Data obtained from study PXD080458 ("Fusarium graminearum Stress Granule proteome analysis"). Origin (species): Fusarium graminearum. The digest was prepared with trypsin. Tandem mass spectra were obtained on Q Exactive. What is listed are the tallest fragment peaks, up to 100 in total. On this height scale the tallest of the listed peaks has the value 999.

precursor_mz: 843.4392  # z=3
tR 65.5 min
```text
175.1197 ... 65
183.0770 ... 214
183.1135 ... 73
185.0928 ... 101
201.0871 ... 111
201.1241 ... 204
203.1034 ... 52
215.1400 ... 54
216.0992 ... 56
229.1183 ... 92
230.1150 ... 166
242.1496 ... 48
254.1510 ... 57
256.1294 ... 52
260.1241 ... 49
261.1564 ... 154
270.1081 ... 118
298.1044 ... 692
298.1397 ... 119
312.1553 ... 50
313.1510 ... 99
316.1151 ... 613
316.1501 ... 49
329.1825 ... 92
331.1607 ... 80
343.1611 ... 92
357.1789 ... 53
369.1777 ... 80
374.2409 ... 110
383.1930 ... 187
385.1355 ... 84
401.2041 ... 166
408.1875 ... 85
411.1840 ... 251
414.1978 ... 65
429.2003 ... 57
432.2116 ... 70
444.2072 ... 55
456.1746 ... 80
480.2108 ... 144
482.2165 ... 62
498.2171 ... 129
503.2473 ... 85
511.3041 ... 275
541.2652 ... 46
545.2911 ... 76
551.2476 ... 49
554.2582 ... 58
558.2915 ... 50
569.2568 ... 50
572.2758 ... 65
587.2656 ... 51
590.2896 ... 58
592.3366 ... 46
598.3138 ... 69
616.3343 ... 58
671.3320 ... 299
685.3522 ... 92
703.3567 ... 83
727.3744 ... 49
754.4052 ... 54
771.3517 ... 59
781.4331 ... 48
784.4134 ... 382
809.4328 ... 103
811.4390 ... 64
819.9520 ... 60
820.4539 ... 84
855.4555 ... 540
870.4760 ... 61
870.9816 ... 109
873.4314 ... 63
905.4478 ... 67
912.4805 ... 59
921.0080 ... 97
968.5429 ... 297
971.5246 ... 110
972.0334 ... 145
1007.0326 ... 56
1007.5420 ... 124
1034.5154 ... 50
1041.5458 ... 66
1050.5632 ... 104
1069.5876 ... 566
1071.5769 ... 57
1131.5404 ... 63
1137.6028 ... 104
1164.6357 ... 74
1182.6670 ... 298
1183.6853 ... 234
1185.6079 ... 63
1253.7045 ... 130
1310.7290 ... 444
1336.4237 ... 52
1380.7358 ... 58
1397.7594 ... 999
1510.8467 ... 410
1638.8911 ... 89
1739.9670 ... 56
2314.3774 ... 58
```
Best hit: EADLSATTTQISGALTLALC[Carbamidomethyl]HINK
Probability correct: 99%
Modifications: carbamidomethylation on C20 | Calculated monoisotopic mass: 2527.2952 Da | Mass error: +0.2 ppm | Backbone bonds with an ion: 21 of 23 | From protein: General transcription and DNA repair factor IIH subunit TFB4 (FUG_LOCUS474715, A0A2H3H1U5) | Species: Gibberella zeae | Neutral mass: 2527.296 Da
Identified fragments: {"y13": 1397.76, "b3-H2O": 298.10, "b3": 316.12, "y9": 1069.59, "y7": 855.46, "y12": 1310.73, "y14": 1510.85, "y6": 784.41, "y5": 671.33, "y10": 1182.67, "y8": 968.54, "y4": 511.30, "b4-H2O": 411.18, "b2-H2O": 183.08, "internal LS": 201.12, "a4": 401.20, "internal TQ": 230.12, "y2": 261.16, "y18²⁺ 13C": 972.03, "y11": 1253.70, "b5-H2O": 498.22, "y19²⁺ 13C": 1007.54, "internal DLS-H2O": 298.14, "b2": 201.09, "y3": 374.24, "y18²⁺": 971.52, "y16²⁺ 13C": 870.98, "y20²⁺": 1050.56, "internal TT-H2O": 185.09, "internal TTQ-H2O": 313.15, "y17²⁺": 921.01, "internal QIS": 329.18, "internal DL": 229.12, "y15": 1638.89, "y15²⁺ 13C": 820.45, "internal TTQ": 331.16, "y22²⁺": 1164.64, "internal LS-H2O": 183.11, "internal TTTQ": 432.21, "y20-H2O²⁺": 1041.55, "y15-NH3²⁺": 811.44, "b11": 1131.54, "internal ALC[Carbamidomethyl]H": 482.22, "y16²⁺": 870.48, "y15²⁺": 819.95, "b8-H2O": 771.35, "y17-NH3²⁺": 912.48, "y13-NH3": 1380.74, "b4": 429.20, "y19²⁺": 1007.03, "internal SGA": 216.10, "y16": 1739.97, "internal LT": 215.14, "internal TT": 203.10, "b6": 587.27, "b6-H2O": 569.26, "internal SAT": 260.12, "internal DLS": 316.15, "internal QI": 242.15}